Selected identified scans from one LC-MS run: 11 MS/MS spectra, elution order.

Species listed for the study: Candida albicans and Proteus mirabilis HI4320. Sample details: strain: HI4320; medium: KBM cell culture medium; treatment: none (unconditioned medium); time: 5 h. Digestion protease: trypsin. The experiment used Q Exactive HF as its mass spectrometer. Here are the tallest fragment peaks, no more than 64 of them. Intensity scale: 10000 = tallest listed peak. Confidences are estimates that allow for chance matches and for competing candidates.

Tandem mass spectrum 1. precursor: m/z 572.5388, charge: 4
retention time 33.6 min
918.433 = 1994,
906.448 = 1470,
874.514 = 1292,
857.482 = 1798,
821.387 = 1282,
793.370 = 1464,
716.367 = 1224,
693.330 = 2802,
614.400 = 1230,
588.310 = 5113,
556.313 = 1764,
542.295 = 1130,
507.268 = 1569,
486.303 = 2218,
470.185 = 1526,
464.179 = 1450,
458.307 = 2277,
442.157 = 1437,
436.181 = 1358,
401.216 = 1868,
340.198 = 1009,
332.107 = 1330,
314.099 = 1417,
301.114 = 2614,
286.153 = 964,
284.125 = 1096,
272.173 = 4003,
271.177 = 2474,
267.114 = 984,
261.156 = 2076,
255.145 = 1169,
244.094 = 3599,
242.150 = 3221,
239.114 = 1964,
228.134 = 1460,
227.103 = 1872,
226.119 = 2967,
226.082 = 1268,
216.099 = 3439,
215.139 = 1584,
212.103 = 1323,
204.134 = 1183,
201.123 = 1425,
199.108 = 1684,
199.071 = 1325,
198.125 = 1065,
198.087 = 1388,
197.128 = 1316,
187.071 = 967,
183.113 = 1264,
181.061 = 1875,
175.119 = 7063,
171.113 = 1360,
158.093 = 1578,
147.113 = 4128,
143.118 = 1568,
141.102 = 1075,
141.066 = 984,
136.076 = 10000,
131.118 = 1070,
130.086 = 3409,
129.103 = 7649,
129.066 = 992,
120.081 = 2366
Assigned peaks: 147.113 y1 +K; 486.303 y4 +PNK; 614.400 y5 +K; 857.482 y8 +GAD; 542.295 y10++ +PE; 244.094 b2 +NE; 301.114 b3 +G; 464.179 b4 +Y; 129.103 y1-H2O; 130.086 y1-NH3; 226.082 b2-H2O; 216.099 a2; 436.181 a4; 284.125 internal PEG; 340.198 internal KPN; 470.185 internal PEGAD; 136.076 immonium Y
Candidate: NEGYLQSQLGNPEGADKPNKK (highly likely, 90%)
Mods: none | Bond coverage: 8 of 20 | Organism: Proteus mirabilis | Precursor neutral mass: 2286.126 Da | Residues whose order the peaks leave open: N1-E2, L5-N11, P12-E13, G14-D16, P18-K20

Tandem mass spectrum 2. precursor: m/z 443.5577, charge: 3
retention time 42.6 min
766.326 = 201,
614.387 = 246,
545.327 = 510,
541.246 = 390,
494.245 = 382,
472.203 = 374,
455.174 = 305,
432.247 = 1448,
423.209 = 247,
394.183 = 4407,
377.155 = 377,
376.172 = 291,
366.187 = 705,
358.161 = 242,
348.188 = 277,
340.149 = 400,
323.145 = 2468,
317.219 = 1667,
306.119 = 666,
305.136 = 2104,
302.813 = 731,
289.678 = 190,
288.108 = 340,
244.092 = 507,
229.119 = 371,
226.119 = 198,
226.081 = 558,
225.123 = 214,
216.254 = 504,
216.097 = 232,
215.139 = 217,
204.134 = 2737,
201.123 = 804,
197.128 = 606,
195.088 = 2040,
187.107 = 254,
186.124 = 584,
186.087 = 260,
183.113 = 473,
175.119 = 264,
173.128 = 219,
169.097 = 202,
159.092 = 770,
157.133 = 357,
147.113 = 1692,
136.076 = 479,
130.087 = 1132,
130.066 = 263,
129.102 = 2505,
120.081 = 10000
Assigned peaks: 147.113 y1 +K; 204.134 y2 +G; 317.219 y3 +L; 432.247 y4 +D; 545.327 y5 +L; 195.088 b2 +HG; 323.145 b3 +Q; 394.183 b4 +A; 541.246 b5 +F; 129.102 y1-H2O; 130.087 y1-NH3; 186.124 y2-H2O; 187.107 y2-NH3; 305.136 b3-H2O; 306.119 b3-NH3; 376.172 b4-H2O; 377.155 b4-NH3; 766.326 b7-H2O; 366.187 a4; 186.087 internal GQ; 201.123 internal LD-CO; 216.097 internal NE-CO; 226.081 internal NE-H2O; 229.119 internal LD; 244.092 internal NE; 340.149 internal ELD-H2O; 358.161 internal ELD; 472.203 internal NELD; 120.081 immonium F
Candidate: HGQAFNELDLGK (almost certain, 99%)
Mods: none | Bond coverage: 9 of 11 | Organism: Proteus mirabilis | Precursor neutral mass: 1327.651 Da | Residues whose order the peaks leave open: H1-G2, N6-E7

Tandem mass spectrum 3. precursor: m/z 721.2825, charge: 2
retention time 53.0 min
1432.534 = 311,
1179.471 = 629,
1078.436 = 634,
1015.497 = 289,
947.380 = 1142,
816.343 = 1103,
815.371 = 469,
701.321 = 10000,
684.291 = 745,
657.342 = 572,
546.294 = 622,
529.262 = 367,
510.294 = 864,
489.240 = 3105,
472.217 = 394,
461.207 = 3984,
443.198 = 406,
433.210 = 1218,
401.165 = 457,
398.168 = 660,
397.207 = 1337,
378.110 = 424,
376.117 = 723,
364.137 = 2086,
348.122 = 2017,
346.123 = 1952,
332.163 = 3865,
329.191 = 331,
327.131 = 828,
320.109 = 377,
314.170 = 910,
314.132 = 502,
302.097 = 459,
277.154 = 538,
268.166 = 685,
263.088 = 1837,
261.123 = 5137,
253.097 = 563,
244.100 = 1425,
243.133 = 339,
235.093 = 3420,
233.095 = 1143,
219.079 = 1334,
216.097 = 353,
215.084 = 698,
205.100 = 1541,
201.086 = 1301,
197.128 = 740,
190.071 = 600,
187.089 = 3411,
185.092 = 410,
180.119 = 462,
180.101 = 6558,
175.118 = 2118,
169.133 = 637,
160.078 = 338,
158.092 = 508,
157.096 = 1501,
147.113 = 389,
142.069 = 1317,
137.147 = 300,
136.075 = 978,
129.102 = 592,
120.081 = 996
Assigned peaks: 175.118 y1 +R; 489.240 y4 +NAE; 701.321 y6 +PD; 816.343 y7 +D; 947.380 y8 +M; 1078.436 y9 +M; 1179.471 y10 +T; 263.088 b2 +MM; 364.137 b3 +T; 158.092 y1-NH3; 472.217 y4-NH3; 684.291 y6-NH3; 346.123 b3-H2O; 235.093 a2; 327.131 internal PDN; 398.168 internal PDNA
Candidate: MMTMMDPDNAER (almost certain, 99%)
Mods: none | Bond coverage: 7 of 11 | Organism: Proteus mirabilis | Precursor neutral mass: 1440.550 Da | Residues whose order the peaks leave open: P7-D8, N9-E11

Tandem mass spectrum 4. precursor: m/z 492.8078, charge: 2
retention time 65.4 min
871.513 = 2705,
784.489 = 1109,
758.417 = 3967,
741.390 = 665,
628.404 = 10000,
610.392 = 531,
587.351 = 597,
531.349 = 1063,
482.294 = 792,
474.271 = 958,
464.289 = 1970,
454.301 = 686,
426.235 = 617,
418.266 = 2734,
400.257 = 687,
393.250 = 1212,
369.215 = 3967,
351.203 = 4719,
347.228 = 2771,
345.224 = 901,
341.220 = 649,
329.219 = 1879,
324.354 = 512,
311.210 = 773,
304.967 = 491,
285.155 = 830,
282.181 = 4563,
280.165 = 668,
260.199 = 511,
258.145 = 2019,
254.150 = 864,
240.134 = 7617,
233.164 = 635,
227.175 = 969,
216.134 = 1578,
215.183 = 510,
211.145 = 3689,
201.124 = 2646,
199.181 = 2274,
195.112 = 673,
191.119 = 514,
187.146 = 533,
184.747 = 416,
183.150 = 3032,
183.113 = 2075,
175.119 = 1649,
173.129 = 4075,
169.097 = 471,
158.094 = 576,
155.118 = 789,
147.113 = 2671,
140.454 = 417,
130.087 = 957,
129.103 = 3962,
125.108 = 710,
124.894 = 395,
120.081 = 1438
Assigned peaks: 147.113 y1 +K; 260.199 y2 +I; 347.228 y3 +S; 418.266 y4 +A; 531.349 y5 +L; 628.404 y6 +P; 784.489 y8 +GV; 871.513 y9 +S; 201.124 b2 +LS; 258.145 b3 +G; 129.103 y1-H2O; 130.087 y1-NH3; 329.219 y3-H2O; 400.257 y4-H2O; 610.392 y6-H2O; 183.113 b2-H2O; 240.134 b3-H2O; 173.129 a2; 183.150 internal PL-CO; 211.145 internal PL; 254.150 internal GVP; 282.181 internal PLA; 369.215 internal PLAS; 482.294 internal PLASI
Candidate: LSGVPLASIK (almost certain, 99%)
Mods: none | Bond coverage: 9 of 9 | Organism: Proteus mirabilis | Precursor neutral mass: 983.601 Da | Residues whose order the peaks leave open: none

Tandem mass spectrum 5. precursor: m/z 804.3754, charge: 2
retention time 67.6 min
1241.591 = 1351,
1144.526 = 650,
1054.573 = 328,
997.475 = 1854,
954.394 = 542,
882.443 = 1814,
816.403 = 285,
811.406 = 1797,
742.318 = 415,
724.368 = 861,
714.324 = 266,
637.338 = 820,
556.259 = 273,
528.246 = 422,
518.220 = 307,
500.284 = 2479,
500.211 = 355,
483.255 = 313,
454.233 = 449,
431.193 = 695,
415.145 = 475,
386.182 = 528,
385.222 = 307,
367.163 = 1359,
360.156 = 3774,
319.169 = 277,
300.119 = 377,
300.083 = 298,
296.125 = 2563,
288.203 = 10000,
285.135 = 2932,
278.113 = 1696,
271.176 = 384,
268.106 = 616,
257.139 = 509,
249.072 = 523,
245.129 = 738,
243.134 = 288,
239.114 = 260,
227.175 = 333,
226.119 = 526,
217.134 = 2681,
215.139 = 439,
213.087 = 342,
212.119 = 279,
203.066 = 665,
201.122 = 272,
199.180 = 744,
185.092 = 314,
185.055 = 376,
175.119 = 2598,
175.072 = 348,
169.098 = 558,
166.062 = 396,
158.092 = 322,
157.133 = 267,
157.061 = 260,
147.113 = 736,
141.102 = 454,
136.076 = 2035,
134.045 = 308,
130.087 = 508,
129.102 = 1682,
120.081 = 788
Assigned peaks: 175.119 y1 +R; 288.203 y2 +I; 500.284 y4 +PD; 637.338 y5 +H; 724.368 y6 +S; 811.406 y7 +S; 882.443 y8 +A; 997.475 y9 +D; 1241.591 y11 +PF; 296.125 b3 +[Gln->pyro-Glu]-QSP; 367.163 b4 +A; 158.092 y1-NH3; 271.176 y2-NH3; 385.222 y3-H2O; 483.255 y4-NH3; 278.113 b3-H2O; 954.394 b10-NH3; 141.102 internal PA-CO; 157.061 internal SS-H2O; 169.098 internal PA; 175.072 internal SS; 185.092 internal SP; 213.087 internal PD; 217.134 internal PF-CO; 245.129 internal PF; 360.156 internal PFD; 431.193 internal APFD; 528.246 internal PAPFD; 120.081 immonium F
Candidate: [Gln->pyro-Glu]-QSPAPFDASSHPDIR (almost certain, 99%)
Mods: cyclisation to pyroglutamate on the N-terminus | Bond coverage: 10 of 14 | Organism: Proteus mirabilis | Precursor neutral mass: 1606.736 Da | Residues whose order the peaks leave open: Q1-P3, P5-F6, P12-D13

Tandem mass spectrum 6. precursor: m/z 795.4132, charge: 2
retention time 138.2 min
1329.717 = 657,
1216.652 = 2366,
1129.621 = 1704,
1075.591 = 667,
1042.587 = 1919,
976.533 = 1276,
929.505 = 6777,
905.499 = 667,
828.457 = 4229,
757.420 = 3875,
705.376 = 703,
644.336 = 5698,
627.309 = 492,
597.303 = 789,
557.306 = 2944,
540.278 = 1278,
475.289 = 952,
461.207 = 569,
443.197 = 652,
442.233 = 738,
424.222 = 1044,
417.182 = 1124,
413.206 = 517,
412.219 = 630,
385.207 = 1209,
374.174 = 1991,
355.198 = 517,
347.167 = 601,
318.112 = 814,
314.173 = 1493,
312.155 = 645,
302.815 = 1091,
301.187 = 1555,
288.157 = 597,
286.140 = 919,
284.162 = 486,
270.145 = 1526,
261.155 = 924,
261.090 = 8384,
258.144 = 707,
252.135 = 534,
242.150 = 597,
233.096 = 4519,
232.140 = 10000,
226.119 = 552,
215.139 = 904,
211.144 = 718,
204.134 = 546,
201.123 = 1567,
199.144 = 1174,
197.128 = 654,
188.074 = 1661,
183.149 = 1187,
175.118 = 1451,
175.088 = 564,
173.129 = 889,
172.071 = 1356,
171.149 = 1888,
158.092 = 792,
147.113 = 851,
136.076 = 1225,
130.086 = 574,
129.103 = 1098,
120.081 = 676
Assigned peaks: 175.118 y1 +R; 232.140 y2 +G; 347.167 y3 +D; 557.306 y5 +PI; 644.336 y6 +S; 757.420 y7 +I; 828.457 y8 +A; 929.505 y9 +T; 1042.587 y10 +L; 1129.621 y11 +S; 1216.652 y12 +S; 261.090 b2 +ME; 374.174 b3 +L; 461.207 b4 +S; 158.092 y1-NH3; 540.278 y5-NH3; 627.309 y6-NH3; 443.197 b4-H2O; 233.096 a2; 173.129 internal LS-CO; 183.149 internal PI-CO; 197.128 internal LT-H2O; 201.123 internal LS; 211.144 internal PI; 215.139 internal LT; 270.145 internal LSS-H2O; 286.140 internal IDG; 288.157 internal LSS; 413.206 internal SPID
Candidate: MELSSLTAISPIDGR (almost certain, 99%)
Mods: none | Bond coverage: 12 of 14 | Organism: Proteus mirabilis | Precursor neutral mass: 1588.812 Da | Residues whose order the peaks leave open: M1-E2, P11-I12
Probable second peptide in the scan: VVDAMVASITESLQK/2 at m/z 795.92, with 147.113 y1; 199.144 b2; 314.173 b3; 385.207 b4; 475.289 y4; 705.376 y6; 905.499 y8; 976.533 y9; 1075.591 y10

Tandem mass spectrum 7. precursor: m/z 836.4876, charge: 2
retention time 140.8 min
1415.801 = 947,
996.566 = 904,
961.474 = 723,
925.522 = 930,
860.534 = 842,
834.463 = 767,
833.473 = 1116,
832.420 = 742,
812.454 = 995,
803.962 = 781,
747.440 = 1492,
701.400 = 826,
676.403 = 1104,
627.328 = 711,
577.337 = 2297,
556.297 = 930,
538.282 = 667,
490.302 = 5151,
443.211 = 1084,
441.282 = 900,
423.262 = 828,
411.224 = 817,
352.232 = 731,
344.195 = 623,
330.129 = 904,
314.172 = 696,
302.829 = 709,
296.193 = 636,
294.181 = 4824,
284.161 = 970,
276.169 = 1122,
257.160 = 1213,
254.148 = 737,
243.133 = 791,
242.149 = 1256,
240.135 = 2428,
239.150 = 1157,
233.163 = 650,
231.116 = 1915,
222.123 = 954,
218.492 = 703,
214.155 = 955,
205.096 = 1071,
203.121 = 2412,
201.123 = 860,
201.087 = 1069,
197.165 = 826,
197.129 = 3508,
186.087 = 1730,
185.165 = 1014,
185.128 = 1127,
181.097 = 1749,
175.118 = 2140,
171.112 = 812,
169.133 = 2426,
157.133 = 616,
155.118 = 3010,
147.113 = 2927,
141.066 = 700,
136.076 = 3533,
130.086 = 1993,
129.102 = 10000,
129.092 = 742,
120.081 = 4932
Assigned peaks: 147.113 y1 +K; 294.181 y2 +F; 490.302 y4 +PV; 577.337 y5 +S; 676.403 y6 +V; 747.440 y7 +A; 860.534 y8 +L; 1415.801 y13; 257.160 b2 +KQ; 441.282 b4 +LA; 812.454 b7 +EEL; 925.522 b8 +L; 996.566 b9 +A; 129.102 y1-H2O; 130.086 y1-NH3; 276.169 y2-H2O; 239.150 b2-H2O; 240.135 b2-NH3; 352.232 b3-H2O; 284.161 internal VSP; 314.172 internal LAE; 330.129 internal AEE; 344.195 internal PVF; 443.211 internal LAEE; 120.081 immonium F
Candidate: KQLAEELLAVSPVFK (almost certain, 99%)
Mods: none | Bond coverage: 9 of 14 | Organism: Proteus mirabilis | Precursor neutral mass: 1670.961 Da | Residues whose order the peaks leave open: K1-Q2, L3-A4, E5-L7, P12-V13

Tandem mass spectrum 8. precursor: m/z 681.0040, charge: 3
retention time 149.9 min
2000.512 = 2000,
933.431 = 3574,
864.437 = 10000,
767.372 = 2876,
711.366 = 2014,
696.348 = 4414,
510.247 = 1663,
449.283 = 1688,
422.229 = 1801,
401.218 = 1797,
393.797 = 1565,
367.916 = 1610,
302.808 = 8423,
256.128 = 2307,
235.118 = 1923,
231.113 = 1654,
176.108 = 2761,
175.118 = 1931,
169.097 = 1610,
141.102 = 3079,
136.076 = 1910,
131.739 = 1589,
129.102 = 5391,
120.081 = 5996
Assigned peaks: 175.118 y1 +R; 510.247 y4 +MFG; 696.348 y6 +SV; 864.437 y8 +PA; 933.431 b8; 256.128 internal PAS; 120.081 immonium F
Candidate: NNPHLDIEMLPASVMFGR (highly likely, 90%)
Mods: none | Bond coverage: 5 of 17 | Organism: Proteus mirabilis | Precursor neutral mass: 2039.990 Da | Residues whose order the peaks leave open: N1-E8, M9-L10, P11-A12, S13-V14, M15-G17

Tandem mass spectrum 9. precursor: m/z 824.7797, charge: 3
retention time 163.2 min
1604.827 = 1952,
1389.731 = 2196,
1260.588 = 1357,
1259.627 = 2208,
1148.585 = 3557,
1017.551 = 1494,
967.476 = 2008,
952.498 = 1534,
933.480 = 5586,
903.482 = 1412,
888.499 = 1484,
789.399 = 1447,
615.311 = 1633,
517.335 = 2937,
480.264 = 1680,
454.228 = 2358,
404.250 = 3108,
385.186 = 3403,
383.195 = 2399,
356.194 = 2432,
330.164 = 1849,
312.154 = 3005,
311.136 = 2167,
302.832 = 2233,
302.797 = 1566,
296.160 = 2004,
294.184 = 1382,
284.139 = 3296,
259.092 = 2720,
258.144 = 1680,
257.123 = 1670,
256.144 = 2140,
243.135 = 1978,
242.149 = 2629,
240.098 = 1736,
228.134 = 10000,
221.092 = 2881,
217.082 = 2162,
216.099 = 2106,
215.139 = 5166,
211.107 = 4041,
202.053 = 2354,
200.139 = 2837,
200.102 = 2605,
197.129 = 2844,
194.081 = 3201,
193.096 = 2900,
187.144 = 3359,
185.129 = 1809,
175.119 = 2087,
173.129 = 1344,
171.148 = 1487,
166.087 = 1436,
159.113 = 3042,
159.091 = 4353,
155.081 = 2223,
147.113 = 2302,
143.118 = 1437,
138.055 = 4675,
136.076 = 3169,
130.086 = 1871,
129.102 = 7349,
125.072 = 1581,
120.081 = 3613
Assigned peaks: 147.113 y1 +K; 404.250 y3 +KE; 517.335 y4 +L; 888.499 y7 +IEE; 1017.551 y8 +E; 1148.585 y9 +M; 1389.731 y11 +LQ; 228.134 b2 +VQ; 356.194 b3 +Q; 129.102 y1-H2O; 130.086 y1-NH3; 258.144 y2-H2O; 1259.627 y10-NH3; 211.107 b2-NH3; 952.498 b9-H2O; 200.139 a2; 312.154 internal LDT-H2O; 330.164 internal LDT
Candidate: VQQALDTITLLQMEIEELKEK (highly likely, 90%)
Mods: none | Bond coverage: 9 of 20 | Organism: Proteus mirabilis | Precursor neutral mass: 2471.317 Da | Residues whose order the peaks leave open: V1-Q2, A4-L10, L11-Q12, I15-E17, K19-E20

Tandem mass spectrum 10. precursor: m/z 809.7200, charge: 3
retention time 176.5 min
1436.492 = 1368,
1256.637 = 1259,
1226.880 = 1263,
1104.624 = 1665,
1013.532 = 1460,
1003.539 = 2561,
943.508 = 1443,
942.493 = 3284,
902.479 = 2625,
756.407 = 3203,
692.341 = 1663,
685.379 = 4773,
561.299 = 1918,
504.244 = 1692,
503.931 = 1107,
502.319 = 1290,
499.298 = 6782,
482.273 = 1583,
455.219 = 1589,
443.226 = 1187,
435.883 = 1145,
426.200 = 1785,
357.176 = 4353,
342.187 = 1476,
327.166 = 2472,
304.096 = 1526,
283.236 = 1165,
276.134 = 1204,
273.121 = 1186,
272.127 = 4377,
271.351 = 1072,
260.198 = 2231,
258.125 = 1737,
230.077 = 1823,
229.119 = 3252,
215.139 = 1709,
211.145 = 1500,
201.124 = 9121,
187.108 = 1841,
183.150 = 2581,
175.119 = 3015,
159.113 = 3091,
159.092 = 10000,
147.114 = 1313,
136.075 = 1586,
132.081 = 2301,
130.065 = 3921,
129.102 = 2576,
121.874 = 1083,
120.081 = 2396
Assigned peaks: 175.119 y1 +R; 499.298 y4 +PLN; 685.379 y5 +W; 942.493 y7 +WA; 1013.532 y8 +A; 1256.637 y10 +GW; 230.077 b2 +DN; 482.273 y4-NH3; 273.121 internal GNT; 159.092 immonium W
Candidate: DNSDPSGLGNTLGWAWAWPLNR (highly likely, 90%)
Mods: none | Bond coverage: 7 of 21 | Organism: Proteus mirabilis | Precursor neutral mass: 2426.138 Da | Residues whose order the peaks leave open: D1-N2, S3-L12, G13-W14, W16-A17, P19-N21
Probable second peptide in the scan: DIQFITPLMWLDK/2 at m/z 810.43, with 147.114 y1; 229.119 b2; 357.176 b3; 504.244 b4; 692.341 y5; 902.479 y7

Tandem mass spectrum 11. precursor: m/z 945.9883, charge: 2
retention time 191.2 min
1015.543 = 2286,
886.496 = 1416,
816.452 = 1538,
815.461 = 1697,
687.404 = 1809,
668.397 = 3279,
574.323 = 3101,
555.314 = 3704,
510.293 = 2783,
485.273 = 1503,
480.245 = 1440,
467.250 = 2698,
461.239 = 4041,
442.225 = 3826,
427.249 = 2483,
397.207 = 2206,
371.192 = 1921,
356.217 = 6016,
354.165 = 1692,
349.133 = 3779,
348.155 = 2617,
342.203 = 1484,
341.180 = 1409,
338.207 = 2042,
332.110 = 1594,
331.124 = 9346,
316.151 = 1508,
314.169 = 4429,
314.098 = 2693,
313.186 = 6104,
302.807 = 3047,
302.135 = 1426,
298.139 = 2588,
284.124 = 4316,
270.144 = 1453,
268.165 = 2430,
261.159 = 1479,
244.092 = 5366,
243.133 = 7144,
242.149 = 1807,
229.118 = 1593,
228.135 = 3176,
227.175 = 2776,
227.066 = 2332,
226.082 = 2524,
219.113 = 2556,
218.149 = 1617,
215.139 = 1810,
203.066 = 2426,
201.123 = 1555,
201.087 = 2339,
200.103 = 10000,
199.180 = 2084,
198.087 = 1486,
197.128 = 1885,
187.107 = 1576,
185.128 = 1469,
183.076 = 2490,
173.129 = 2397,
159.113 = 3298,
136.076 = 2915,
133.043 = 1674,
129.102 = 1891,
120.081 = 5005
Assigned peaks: 349.133 y3 +QDS; 200.103 b2 +AQ; 313.186 b3 +L; 442.225 b4 +E; 555.314 b5 +L; 668.397 b6 +L; 815.461 b7 +F; 886.496 b8 +A; 1015.543 b9 +E; 203.066 y2-H2O; 331.124 y3-H2O; 332.110 y3-NH3; 183.076 b2-NH3; 284.124 internal DSV-H2O; 298.139 internal IDS-H2O; 302.135 internal DSV; 314.169 internal AEL; 316.151 internal IDS; 338.207 internal LEL-H2O; 342.203 internal LID; 348.155 internal FAE; 356.217 internal LEL; 371.192 internal QLE; 461.239 internal LFAE; 120.081 immonium F
Candidate: AQLELLFAELIDSVQDS (almost certain, 99%)
Mods: none | Bond coverage: 9 of 16 | Organism: Proteus mirabilis | Precursor neutral mass: 1889.962 Da | Residues whose order the peaks leave open: A1-Q2, L10-V14, Q15-S17